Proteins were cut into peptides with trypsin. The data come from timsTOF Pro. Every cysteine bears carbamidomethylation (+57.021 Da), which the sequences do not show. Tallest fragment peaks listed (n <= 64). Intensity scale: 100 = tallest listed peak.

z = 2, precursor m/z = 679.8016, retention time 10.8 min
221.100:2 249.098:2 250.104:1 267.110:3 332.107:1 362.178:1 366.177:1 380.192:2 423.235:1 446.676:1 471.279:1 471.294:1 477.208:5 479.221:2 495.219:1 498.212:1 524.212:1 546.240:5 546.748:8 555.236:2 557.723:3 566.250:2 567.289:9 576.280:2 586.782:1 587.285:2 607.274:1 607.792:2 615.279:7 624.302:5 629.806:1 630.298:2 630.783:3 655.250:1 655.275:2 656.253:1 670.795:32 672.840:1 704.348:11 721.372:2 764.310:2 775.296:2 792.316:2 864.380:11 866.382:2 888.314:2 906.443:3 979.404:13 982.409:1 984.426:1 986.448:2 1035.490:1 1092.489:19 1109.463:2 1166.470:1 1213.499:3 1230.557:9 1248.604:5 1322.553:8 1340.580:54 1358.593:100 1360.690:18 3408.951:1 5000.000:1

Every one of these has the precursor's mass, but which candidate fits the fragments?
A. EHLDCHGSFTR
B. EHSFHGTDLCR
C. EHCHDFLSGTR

A. Tally of matched b and y ions: 13 for A, 4 for B and 4 for C.

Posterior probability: 99%
Peak identities: {"249.098": "b2-H2O", "267.110": "b2", "362.178": "b3-H2O", "366.177": "internal HLD", "380.192": "b3", "423.235": "y3", "477.208": "b4-H2O", "495.219": "b4", "546.748": "y9++", "567.289": "y5", "615.279": "y10++", "655.250": "b5", "670.795": "parent-H2O++", "704.348": "y6", "764.310": "a6", "792.316": "b6", "864.380": "y7", "979.404": "y8", "1092.489": "y9", "1166.470": "b10-H2O", "1358.593": "parent"}